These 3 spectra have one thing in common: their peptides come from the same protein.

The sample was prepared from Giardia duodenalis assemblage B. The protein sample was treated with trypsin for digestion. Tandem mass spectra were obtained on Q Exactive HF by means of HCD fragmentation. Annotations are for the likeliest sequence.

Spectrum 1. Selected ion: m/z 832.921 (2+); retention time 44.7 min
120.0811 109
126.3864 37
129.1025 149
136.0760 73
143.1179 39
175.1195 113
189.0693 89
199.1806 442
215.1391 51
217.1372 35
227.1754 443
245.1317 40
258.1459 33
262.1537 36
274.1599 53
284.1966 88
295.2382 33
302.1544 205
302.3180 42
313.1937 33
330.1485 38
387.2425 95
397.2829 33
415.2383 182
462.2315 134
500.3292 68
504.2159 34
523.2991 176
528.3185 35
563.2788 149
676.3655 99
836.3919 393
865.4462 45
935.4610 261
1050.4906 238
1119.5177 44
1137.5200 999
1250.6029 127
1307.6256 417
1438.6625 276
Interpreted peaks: 175.1195 y1 +R, 462.2315 y4 +GTE, 563.2788 y5 +T, 676.3655 y6 +L, 836.3919 y7 +C(cam), 935.4610 y8 +V, 1050.4906 y9 +D, 1137.5200 y10 +S, 1250.6029 y11 +I, 1307.6256 y12 +G, 1438.6625 y13 +M, 227.1754 b2 +LL, 415.2383 b4 +MG, 528.3185 b5 +I, 1119.5177 y10-H2O, 199.1806 a2, 387.2425 a4, 500.3292 a5, 189.0693 MG internal, 215.1391 LT internal, 217.1372 LM-CO internal, 245.1317 LM internal, 258.1459 GIS internal, 302.1544 LMG internal
Putative peptide: LLMGISDVC(cam)LTGTER (confidence 0.99)

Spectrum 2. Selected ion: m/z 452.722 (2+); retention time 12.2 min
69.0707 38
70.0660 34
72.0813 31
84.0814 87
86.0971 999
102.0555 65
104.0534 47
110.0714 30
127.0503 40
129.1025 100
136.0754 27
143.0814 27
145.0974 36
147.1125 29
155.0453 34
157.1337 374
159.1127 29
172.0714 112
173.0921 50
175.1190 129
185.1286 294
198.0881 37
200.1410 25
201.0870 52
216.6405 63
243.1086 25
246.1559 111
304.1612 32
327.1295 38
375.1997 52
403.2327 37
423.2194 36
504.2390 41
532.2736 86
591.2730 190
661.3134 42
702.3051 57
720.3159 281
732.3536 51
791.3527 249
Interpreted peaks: 175.1190 y1 +R, 246.1559 y2 +A, 375.1997 y3 +E, 504.2390 y4 +E, 591.2730 y5 +S, 720.3159 y6 +E, 791.3527 y7 +A, 185.1286 b2 +IA, 702.3051 y6-H2O, 157.1337 a2, 173.0921 AE-CO internal, 201.0870 AE internal, 86.0971 imm(L/I), 102.0555 imm(E)
Putative peptide: IAESEEAR (confidence 0.99)

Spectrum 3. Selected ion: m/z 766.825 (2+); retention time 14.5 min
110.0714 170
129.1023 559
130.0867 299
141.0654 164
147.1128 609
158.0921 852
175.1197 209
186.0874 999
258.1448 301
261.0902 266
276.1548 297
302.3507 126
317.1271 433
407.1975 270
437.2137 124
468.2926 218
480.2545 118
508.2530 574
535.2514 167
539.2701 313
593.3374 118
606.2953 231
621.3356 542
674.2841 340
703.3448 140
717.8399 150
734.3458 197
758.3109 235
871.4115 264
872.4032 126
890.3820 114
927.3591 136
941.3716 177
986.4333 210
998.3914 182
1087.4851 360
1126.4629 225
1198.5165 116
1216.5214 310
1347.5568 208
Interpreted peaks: 147.1128 y1 +K, 276.1548 y2 +E, 407.1975 y3 +M, 535.2514 y4 +Q, 606.2953 y5 +A, 734.3458 y6 +Q, 871.4115 y7 +H, 986.4333 y8 +D, 1087.4851 y9 +T, 1216.5214 y10 +E, 1347.5568 y11 +M, 674.2841 y11 2+, 186.0874 b2 +NA, 317.1271 b3 +M, 927.3591 b8, 998.3914 b9 +A, 1126.4629 b10 +Q, 129.1023 y1-H2O, 130.0867 y1-NH3, 258.1448 y2-H2O, 1198.5165 y10-H2O, 158.0921 a2, 758.3109 precursor-NH3 2+, 261.0902 ME internal, 110.0714 imm(H)
Putative peptide: NAMETDHQAQMEK (confidence 0.99)

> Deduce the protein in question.
Chromosome segregation protein SMC (QR46_4593, A0A132NMY9).

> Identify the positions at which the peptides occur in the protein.
IAESEEAR (111-118), NAMETDHQAQMEK (300-312), LLMGISDVCLTGTER (343-357).

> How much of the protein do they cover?
The protein has 386 residues and they cover 36 of them (9%).